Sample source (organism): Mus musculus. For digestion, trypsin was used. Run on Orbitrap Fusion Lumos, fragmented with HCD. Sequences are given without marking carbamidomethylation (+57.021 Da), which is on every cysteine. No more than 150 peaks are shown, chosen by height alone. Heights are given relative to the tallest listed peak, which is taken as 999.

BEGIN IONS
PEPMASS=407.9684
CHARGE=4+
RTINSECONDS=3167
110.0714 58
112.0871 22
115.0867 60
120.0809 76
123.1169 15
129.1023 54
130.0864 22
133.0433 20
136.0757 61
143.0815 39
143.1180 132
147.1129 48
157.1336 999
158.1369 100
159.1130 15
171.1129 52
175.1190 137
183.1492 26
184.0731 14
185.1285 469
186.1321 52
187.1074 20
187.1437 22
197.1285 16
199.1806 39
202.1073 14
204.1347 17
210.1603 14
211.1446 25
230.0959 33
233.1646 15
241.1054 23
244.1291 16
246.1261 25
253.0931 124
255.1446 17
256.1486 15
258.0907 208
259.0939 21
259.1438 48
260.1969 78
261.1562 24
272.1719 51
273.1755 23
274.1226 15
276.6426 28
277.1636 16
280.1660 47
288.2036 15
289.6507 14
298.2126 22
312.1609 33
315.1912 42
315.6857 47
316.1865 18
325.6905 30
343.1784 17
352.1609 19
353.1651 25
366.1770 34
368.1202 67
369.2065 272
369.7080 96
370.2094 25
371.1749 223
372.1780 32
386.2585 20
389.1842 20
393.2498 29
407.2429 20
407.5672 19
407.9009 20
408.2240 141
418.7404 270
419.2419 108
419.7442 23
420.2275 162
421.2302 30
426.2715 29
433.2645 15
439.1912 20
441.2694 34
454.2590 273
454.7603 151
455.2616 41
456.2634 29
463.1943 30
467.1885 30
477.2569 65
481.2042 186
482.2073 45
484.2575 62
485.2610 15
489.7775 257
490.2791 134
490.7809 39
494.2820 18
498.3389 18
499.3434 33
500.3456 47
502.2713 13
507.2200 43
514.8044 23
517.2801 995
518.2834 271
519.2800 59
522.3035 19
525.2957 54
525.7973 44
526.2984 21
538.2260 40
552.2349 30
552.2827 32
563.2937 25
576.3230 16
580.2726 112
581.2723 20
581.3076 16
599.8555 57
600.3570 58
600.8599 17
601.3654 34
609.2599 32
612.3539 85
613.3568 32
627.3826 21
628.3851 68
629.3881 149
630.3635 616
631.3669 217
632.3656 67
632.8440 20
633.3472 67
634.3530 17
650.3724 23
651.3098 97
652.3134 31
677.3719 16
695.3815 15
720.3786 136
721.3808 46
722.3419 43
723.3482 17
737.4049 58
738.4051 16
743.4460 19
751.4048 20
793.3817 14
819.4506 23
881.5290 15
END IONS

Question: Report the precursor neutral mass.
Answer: Mass (neutral) 1627.844 Da, computed as (m/z − 1.00728) × 4.

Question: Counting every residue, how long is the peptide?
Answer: It has 15 residues.

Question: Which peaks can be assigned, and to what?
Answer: y1 +R at 175.1190 | y3 +YR at 494.2820 | y5 +GV at 650.3724 | y5(2+) at 325.6905 | y6 +S at 737.4049 | y6(2+) at 369.2065 | y7(2+) +V at 418.7404 | y8(2+) +A at 454.2590 | y9(2+) +A at 489.7775 | y10(2+) +A at 525.2957 | b3 +LDH at 366.1770 | b4 +D at 481.2042 | b4(2+) at 241.1054 | b5 +V at 580.2726 | b6 +A at 651.3098 | b7 +A at 722.3419 | b8 +A at 793.3817 | y3-NH3 at 477.2569 | y4-NH3 at 576.3230 | y5-NH3 at 633.3472 | y6-NH3 at 720.3786 | y7-NH3 at 819.4506 | b4-H2O at 463.1943 | int(VSG) at 244.1291 | int(HDV) at 352.1609 | int(DHD) at 368.1202 | int(VYR) at 419.2419 | int(DHDV) at 467.1885 | Imm-H at 110.0714 | Imm-R-NH3 at 112.0871 | Imm-Y at 136.0757 | y6(2+)+i at 369.7080 | y6(2+)+2i at 370.2094 | y8(2+)+i at 454.7603 | y8(2+)+2i at 455.2616 | b4+i at 482.2073 | y9(2+)+i at 490.2791 | y9(2+)+2i at 490.7809 | y10(2+)+i at 525.7973 | y10(2+)+2i at 526.2984 | b5+i at 581.2723 | y5-NH3+i at 634.3530 | b6+i at 652.3134 | y6-NH3+i at 721.3808 | b7+i at 723.3482 | y6+i at 738.4051

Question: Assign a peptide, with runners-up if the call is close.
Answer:
1) LDHDVAAAVSGVYRR (99%)
Likely also present: AILPCIK (2+), giving y1 at 147.1129 | b2 at 185.1285 | y2 at 260.1969 | b3 at 298.2126 | y3 at 420.2275 | y4 at 517.2801 | y5 at 630.3635 | y6 at 743.4460